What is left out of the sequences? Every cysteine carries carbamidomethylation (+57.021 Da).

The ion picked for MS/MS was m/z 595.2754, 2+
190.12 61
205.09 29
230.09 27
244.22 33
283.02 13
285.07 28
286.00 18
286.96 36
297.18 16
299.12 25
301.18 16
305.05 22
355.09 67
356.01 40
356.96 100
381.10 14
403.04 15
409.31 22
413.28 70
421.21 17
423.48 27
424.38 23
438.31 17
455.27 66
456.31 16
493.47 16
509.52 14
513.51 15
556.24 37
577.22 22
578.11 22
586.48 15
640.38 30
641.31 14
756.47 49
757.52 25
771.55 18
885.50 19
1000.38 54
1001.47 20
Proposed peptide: [Acetyl]-M[Oxidation]DESLTPNPK - confident, 99%
Modified residues: acetylation on the N-terminus and oxidation on M1
Monoisotopic mass: 1188.5333 Da
Matched intensity: 37%
Cleavages seen: 6 of 9
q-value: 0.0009
Precursor neutral mass: 1188.536 Da
Peak annotations: 190.12 b1; 244.22 y2; 305.05 b2; 438.31 y4-NH3; 455.27 y4; 456.31 y4 iso1; 556.24 y5; 586.48 prec-H2O(2+); 756.47 y7; 757.52 y7 iso1; 885.50 y8; 1000.38 y9; 1001.47 y9 iso1

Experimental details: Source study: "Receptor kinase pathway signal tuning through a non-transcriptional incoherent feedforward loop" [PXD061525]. This sample is of Arabidopsis thaliana origin. Proteolysis was carried out with trypsin. Note that the instrument was Orbitrap Fusion. The fragment scans are low resolution (about ±0.5 m/z).